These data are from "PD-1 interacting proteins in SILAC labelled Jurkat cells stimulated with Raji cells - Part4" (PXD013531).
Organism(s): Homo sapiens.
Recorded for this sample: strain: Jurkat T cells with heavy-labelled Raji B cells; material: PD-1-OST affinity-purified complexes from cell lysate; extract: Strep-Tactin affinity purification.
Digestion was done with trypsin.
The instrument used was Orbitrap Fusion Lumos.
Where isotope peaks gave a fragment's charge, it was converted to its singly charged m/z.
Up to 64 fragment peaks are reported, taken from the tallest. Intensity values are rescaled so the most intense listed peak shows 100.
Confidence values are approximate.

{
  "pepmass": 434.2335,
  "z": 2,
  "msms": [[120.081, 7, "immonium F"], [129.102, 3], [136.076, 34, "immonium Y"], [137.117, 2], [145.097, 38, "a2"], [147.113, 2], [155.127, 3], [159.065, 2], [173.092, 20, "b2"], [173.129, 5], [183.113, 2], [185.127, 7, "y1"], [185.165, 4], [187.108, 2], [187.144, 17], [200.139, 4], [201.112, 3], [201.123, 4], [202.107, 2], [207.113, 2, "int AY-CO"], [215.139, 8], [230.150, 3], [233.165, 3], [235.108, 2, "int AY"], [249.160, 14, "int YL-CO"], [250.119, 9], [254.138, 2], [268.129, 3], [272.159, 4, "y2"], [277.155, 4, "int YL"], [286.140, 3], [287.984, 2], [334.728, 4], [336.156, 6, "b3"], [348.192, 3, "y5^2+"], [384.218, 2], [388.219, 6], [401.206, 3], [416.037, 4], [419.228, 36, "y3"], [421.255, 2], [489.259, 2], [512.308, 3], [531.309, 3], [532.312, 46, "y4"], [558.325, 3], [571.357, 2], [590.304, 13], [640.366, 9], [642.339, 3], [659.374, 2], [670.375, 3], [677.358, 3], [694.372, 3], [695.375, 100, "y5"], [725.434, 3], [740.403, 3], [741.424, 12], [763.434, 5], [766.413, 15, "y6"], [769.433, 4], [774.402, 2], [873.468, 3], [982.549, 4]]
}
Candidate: TAYLFSR[+10.0083] 99%
Formula: C34[13C]6H60N6[15N]4O11; Precursor error: -0.1 ppm; Taxon: Homo sapiens; Order not shown by the fragments: none